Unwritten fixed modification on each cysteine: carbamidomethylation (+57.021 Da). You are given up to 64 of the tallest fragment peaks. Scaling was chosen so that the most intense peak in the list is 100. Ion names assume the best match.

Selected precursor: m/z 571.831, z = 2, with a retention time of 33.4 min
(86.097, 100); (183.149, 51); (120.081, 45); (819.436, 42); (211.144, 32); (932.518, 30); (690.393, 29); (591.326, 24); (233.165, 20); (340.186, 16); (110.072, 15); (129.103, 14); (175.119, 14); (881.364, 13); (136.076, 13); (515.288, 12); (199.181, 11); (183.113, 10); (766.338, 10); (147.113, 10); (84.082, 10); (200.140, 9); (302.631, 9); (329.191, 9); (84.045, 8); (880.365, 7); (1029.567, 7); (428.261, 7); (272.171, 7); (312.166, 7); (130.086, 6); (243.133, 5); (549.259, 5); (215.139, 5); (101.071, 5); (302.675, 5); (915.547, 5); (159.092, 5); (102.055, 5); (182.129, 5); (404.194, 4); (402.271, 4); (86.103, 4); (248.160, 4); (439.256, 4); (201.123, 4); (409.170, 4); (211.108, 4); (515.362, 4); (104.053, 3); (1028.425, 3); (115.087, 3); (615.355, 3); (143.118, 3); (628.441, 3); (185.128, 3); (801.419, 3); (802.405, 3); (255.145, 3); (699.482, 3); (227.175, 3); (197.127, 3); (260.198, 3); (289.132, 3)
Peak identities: {"175.12": "y1", "272.17": "y2", "329.19": "y3", "428.26": "y4", "591.33": "y5", "690.39": "y6", "819.44": "y7", "932.52": "y8", "1029.57": "y9", "515.29": "y9^2", "211.14": "b2", "255.15": "y2-NH3", "312.17": "y3-NH3", "801.42": "y7-H2O", "802.41": "y7-NH3", "183.15": "a2", "215.14": "internal LE-CO", "243.13": "internal LE", "340.19": "internal PLE", "439.26": "internal PLEV", "84.05": "Imm-E-H2O", "86.10": "Imm-L/I", "102.06": "Imm-E", "136.08": "Imm-Y"}
Interpretation: LPLEVYVGPR [near certain]
Modifications: none | Chemical formula: C54H87N13O14 | Calculated monoisotopic mass: 1141.6495 Da | Intensity explained: 60% | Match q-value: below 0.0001 | Organism: Echinococcus multilocularis

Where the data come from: The sample was sourced from Echinococcus multilocularis. Sample details: material: metacestode vesicle tissue; method: nanoLC C18, Q Exactive, data-dependent label-free. Proteolytic enzyme: trypsin. The method of fragmentation was HCD.